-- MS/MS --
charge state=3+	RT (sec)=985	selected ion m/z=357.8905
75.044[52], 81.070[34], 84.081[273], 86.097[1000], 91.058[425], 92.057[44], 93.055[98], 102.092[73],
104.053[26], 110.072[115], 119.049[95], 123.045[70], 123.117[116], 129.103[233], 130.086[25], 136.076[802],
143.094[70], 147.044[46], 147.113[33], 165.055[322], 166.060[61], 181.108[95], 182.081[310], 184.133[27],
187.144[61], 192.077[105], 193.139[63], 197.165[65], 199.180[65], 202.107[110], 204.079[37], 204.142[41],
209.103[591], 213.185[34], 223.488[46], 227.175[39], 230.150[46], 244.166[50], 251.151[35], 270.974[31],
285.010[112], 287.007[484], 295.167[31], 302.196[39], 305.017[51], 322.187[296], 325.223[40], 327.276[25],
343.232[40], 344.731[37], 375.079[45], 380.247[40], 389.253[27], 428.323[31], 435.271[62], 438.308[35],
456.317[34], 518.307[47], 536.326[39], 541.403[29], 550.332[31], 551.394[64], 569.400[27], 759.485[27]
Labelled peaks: 182.081 y1, 295.167 y2, 209.103 b2, 322.187 b3, 435.271 b4, 389.253 b7++, 518.307 b5-H2O, 759.485 b7-H2O, 380.247 b7-H2O++, 181.108 a2, 199.180 int(IL-CO), 227.175 int(IL), 230.150 int(TK), 251.151 int(HI), 325.223 int(LTK-H2O), 343.232 int(LTK), 456.317 int(ILTK), 84.081 K-NH3 immonium, 86.097 L/I immonium, 110.072 H immonium, 136.076 Y immonium
Top candidate: AHILTKILY
P(correct): 99%
Theoretical neutral mass: 1070.6488 Da
Error: +0.8 ppm
Intensity explained: 53%
Bonds covered: 5 of 8
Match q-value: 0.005
Taxon: Homo sapiens
Observed mass: 1070.650 Da
Order taken from the database: A1-H2, T5-I7

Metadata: Sample: Homo sapiens. Experimental condition: material: kidney tumour tissue; clinical group: renal cell carcinoma; extract: HLA class I immunopeptides (W6/32 immunoprecipitation); fraction: 4. Keep in mind that nobody digested this sample with a protease before measuring it. MS/MS acquired on Q Exactive HF.